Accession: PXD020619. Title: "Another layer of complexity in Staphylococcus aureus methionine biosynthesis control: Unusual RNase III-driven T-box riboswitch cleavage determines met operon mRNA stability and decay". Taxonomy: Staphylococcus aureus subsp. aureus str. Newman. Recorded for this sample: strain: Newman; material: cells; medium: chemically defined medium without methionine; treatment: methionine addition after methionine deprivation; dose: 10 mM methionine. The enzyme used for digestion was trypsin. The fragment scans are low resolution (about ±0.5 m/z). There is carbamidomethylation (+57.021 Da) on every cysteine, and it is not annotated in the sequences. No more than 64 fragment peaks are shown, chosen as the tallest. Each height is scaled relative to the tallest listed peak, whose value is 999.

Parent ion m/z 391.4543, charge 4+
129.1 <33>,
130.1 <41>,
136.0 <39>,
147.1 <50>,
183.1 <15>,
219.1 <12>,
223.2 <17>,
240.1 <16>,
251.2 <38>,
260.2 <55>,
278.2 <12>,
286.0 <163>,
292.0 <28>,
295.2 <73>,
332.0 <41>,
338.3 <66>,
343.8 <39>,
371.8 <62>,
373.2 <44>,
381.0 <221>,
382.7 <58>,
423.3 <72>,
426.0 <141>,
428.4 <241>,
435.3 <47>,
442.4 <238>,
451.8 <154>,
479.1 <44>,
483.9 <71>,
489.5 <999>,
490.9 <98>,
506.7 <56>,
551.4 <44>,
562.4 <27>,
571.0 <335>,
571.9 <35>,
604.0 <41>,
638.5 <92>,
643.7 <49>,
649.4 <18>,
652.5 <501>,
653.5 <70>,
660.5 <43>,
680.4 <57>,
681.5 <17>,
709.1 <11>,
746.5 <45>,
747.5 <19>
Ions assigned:
147.1: y1
260.2: y2
423.3: y3
551.4: y4
680.4: y5
490.9: y7^2
451.8: y10^3
489.5: y11^3
746.5: b6
442.4: b7^2
506.7: b8^2
571.0: b9^2
381.0: b9^3
652.5: b10^2
129.1: y1-18
130.1: y1-17
136.0: immonium Y
681.5: y5 13C
747.5: b6 13C
Putative peptide: PLRSEYHEQYLK
Estimated probability: 0.99
Competing matches: nothing close
Formula: C71H107N19O21
Precursor error: -0.5 ppm
Share of listed intensity explained: 66%
Cleavages seen: 9 of 11
From protein: 5-methyltetrahydropteroyltriglutamate--homocysteine methyltransferase (metE, A6QE38)
Species: Staphylococcus aureus
Observed mass: 1561.788 Da
Peptide ends: one end was not made by the enzyme